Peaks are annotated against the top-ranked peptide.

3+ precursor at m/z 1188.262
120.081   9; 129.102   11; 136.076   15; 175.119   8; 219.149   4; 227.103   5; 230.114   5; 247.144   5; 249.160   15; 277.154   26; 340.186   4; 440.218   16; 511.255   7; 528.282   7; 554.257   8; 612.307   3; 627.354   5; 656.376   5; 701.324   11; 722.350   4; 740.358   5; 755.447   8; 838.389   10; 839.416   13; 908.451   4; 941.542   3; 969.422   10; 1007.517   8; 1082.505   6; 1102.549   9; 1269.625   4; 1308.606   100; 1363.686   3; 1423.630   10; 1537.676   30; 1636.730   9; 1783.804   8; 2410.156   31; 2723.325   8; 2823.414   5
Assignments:
y1 +R 175.119
y4 +SYE 554.257
y5 +F 701.324
y6 +H 838.389
y7 +M 969.422
y8 +L 1082.505
y10 +PE 1308.606
y11 +D 1423.630
y12 +N 1537.676
y13 +V 1636.730
y14 +F 1783.804
y20 2410.156
y21^2 +K 1269.625
y24 +VSV 2823.414
b2 +IY 277.154
b3 +Y 440.218
b4 +A 511.255
b5 +T 612.307
b6 +Q 740.358
b6-H2O 722.350
b8-H2O 908.451
b9-H2O 1007.517
a2 249.160
int. FV-CO 219.149
int. PE 227.103
int. TQ 230.114
int. FV 247.144
int. PEL 340.186
int. PPSFV 528.282
int. PPSFVV 627.354
immonium F 120.081
immonium Y 136.076
Candidates, best first:
  IYYATQVSVKPPSFVVFVNDPELMHFSYER, confident
PTMs: none
Calculated mass: 3561.7643 Da
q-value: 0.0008
Protein: GTPase Der (der, P50743)
Organism: Bacillus subtilis

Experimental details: Organism(s): Bacillus subtilis subsp. subtilis str. 168. Sample details: strain: 168. Digest: trypsin. The data come from Q Exactive.